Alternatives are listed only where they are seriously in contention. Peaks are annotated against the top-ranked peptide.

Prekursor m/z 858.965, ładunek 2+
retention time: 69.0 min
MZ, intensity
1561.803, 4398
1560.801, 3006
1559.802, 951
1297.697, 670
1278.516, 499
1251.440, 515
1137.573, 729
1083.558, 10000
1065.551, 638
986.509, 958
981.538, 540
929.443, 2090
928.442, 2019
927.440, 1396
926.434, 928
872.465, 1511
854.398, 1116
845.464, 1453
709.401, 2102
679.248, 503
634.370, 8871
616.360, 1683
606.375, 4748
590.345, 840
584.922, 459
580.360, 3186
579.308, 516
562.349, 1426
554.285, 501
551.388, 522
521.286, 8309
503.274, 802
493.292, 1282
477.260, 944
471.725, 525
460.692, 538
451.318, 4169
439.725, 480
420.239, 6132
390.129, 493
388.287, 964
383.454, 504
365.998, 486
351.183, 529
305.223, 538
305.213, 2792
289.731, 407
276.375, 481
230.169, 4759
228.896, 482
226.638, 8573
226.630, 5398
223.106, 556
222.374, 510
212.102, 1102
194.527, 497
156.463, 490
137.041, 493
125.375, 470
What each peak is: 212.102 is int PN | 305.213 is intact tag | 420.239 is b1 | 451.318 is y1 | 493.292 is a2 | 503.274 is b2-H2O | 521.286 is b2 | 562.349 is y2-H2O | 580.360 is y2 | 606.375 is a3 | 616.360 is b3-H2O | 634.370 is b3 | 709.401 is y3 | 845.464 is b5 | 872.465 is y4 | 986.509 is y5 | 1065.551 is y6-H2O | 1083.558 is y6 | 1137.573 is b7 | 1297.697 is y8
Ranked matches:
* (tmtpro)-DTLPNYEEK(tmtpro) | 0.99
Calculated monoisotopic mass: 1715.9227 Da
Intensity explained: 56%
Backbone bonds with an ion: 8 of 8
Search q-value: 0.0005
Organism: Mus musculus
Precursor neutral mass: 1715.915 Da

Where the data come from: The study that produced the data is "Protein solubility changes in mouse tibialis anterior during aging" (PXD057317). Organism(s): Mus musculus. Tissue fractions run on short SDS gels, in-gel trypsin digestion, 18-plex TMT labelling, pooled, basic pH reverse-phase HPLC fractionation, nano C18 LC-MS/MS (90 min) on Orbitrap Exploris 480, data-dependent HCD. Sample details: material: tibialis anterior muscle; fraction: 54. The enzyme used for digestion was trypsin. Note that the data were acquired on Orbitrap Exploris 480 with HCD fragmentation.